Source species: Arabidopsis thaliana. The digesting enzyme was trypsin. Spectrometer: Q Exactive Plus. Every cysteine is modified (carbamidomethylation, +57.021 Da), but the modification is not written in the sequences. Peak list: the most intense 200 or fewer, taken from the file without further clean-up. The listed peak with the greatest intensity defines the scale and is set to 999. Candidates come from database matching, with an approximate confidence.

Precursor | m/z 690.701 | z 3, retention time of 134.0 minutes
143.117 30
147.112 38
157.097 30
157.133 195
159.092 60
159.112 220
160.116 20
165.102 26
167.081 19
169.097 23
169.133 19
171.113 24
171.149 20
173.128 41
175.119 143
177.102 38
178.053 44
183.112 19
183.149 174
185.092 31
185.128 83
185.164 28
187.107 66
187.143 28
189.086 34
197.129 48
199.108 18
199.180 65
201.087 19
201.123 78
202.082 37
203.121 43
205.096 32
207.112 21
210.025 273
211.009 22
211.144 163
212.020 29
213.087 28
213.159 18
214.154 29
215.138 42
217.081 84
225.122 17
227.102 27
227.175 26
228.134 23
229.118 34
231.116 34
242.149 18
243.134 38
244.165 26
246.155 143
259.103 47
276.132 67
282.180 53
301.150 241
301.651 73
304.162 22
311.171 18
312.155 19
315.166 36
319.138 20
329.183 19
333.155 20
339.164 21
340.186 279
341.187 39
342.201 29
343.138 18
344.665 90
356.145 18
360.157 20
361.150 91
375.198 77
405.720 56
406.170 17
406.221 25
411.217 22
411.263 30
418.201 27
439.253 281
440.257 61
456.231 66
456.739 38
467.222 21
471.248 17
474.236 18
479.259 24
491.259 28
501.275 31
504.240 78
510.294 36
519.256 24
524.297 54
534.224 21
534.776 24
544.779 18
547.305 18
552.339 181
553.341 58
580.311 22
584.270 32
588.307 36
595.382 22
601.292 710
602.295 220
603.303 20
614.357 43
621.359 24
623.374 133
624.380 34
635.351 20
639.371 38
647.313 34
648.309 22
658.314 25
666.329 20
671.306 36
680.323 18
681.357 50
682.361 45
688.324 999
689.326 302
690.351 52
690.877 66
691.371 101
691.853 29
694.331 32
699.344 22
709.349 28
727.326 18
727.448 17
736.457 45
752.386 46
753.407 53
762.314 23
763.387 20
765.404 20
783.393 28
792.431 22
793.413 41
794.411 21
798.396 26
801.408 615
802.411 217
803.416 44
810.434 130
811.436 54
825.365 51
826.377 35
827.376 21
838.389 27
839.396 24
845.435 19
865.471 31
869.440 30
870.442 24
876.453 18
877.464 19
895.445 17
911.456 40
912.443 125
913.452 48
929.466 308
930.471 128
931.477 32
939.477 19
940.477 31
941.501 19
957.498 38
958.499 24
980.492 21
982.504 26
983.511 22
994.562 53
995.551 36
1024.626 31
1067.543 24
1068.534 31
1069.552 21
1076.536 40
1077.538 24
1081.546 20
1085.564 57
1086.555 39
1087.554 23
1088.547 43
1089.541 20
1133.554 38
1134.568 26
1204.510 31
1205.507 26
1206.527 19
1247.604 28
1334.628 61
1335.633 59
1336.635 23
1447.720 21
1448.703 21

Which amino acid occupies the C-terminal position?
Arginine, R.

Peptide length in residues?
19 residues long.

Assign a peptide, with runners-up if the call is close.
ALPLEVISNGFQISPEEAR - 99%

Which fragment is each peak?
157.097,int SP-CO
157.133,a2
167.081,int SP-H2O
173.128,int IS-CO
175.119,y1
177.102,int GF-CO
183.112,int IS-H2O
183.149,int LP-CO
185.092,int SP
185.128,b2
185.164,int VI-CO
199.108,int PE-CO
201.087,int EA
201.123,int IS
202.082,int SN
205.096,int GF
211.144,int LP
213.159,int VI
214.154,int QI-CO
215.138,int LE-CO
225.122,int LE-H2O
227.102,int PE
229.118,int EV
242.149,int QI
243.134,int LE
246.155,y2
259.103,int SNG
276.132,int FQ
282.180,b3
301.150,y5 2+
301.651,y5 2+ iso1
311.171,int QIS-H2O
315.166,int ISN
319.138,int NGF
329.183,int QIS
333.155,int GFQ
340.186,int PLE
341.187,int PLE iso1
342.201,int LEV
344.665,y6 2+
356.145,int PEE
375.198,y3
406.170,int SNGF
439.253,int PLEV
440.257,int PLEV iso1
456.231,y8-H2O 2+
504.240,y4
552.339,int PLEVI
553.341,int PLEVI iso1
584.270,y5-NH3
595.382,a6
601.292,y5
602.295,y5 iso1
603.303,y5 iso2
623.374,b6
624.380,b6 iso1
639.371,int PLEVIS
688.324,y6
689.326,y6 iso1
736.457,b7
783.393,y7-H2O
801.408,y7
802.411,y7 iso1
803.416,y7 iso2
911.456,y8-H2O
912.443,y8-NH3
913.452,y8-NH3 iso1
929.466,y8
930.471,y8 iso1
931.477,y8 iso2
994.562,b10
1076.536,y9
1077.538,y9 iso1
1133.554,y10
1134.568,y10 iso1
1247.604,y11
1334.628,y12
1335.633,y12 iso1
1336.635,y12 iso2
1447.720,y13